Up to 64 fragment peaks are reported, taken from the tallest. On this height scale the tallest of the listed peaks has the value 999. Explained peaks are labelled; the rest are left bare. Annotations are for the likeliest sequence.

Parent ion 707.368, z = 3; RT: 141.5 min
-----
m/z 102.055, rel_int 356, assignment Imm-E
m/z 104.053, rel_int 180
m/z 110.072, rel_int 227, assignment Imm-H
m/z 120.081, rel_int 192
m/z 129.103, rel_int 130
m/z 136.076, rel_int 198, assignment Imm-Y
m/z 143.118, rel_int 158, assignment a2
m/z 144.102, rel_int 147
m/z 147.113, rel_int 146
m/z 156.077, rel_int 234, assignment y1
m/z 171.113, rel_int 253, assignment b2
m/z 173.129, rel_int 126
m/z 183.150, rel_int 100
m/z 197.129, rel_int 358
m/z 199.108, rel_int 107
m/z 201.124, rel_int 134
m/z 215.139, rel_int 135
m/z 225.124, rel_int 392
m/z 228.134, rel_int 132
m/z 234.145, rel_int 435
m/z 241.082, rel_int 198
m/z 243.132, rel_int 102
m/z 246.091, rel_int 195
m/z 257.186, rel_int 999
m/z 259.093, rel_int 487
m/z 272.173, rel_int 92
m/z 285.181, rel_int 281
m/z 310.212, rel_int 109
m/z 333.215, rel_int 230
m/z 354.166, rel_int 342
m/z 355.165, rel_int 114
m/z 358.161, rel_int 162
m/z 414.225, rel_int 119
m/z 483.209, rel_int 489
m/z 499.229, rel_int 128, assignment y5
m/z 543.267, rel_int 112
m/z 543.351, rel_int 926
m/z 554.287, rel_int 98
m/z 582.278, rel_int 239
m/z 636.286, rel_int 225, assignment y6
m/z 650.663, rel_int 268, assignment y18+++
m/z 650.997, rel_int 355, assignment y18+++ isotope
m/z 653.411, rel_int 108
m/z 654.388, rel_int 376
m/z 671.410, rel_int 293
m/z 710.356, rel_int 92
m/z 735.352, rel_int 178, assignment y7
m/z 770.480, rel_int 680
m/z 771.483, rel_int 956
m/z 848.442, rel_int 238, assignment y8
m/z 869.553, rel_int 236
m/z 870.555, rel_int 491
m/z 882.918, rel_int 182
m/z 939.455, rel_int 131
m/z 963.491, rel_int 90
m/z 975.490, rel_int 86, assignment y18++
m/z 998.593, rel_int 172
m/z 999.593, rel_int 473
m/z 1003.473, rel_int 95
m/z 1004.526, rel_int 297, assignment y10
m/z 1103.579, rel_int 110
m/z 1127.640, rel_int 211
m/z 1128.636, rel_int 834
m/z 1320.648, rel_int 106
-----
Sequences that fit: {"VAPTENYELVGVIVHSGQAH": "very likely, 90%"}
Formula: C94H146N26O30
Share of listed intensity explained: 19%
Cleavages seen: 7 of 19
Taxon: Gallus gallus
Neutral mass: 2119.082 Da
Order not shown by the fragments: V1-A2, P3-V10, G11-V12, S16-A19

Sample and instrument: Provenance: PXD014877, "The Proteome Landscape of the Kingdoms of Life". Sample details: organism: Gallus gallus; fraction: high-pH fraction 7. Proteins were cut into peptides with trypsin. Fragmentation: HCD; instrument: Q Exactive.